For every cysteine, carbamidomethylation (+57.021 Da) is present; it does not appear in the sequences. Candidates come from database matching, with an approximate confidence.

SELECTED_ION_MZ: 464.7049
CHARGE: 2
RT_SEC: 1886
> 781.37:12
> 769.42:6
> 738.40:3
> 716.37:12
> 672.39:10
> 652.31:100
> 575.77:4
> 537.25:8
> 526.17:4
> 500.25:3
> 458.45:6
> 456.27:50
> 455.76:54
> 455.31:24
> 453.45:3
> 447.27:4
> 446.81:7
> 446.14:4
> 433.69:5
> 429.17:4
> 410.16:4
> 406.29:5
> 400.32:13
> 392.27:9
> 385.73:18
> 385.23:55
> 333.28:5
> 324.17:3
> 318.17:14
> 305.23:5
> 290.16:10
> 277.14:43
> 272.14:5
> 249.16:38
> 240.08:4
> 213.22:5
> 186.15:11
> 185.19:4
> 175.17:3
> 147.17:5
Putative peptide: FEDMTGTK 99%
Modified residues: none | Molecular formula: C39H61N9O15S | Precursor mass error: -6.0 ppm | Matched intensity: 48% | Bonds covered: 6 of 7 | Protein match: RNA helicase (AB1Y20_010752, A0AB34IPE3) | Protein positions: 132-139 | Organism: Prymnesium parvum | Stretches of unproven order: G6-T7
Fragment ions:
147.17 y1+
249.16 a2+
277.14 b2+
305.23 y3+
392.27 b3+
406.29 y4+
455.76 prec-H2O++
537.25 y5+
652.31 y6+
781.37 y7+

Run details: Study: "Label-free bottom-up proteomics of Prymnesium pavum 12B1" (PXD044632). Derived from Prymnesium parvum. Conditions of this sample: strain: 12B1; material: lyophilized cell pellet; extract: tryptic peptides (urea/SDS lysate). Digest: trypsin. The peptide ions were fragmented by CID; the mass spectrometer was Orbitrap Fusion. Expect fragment mass errors of up to 0.5 m/z.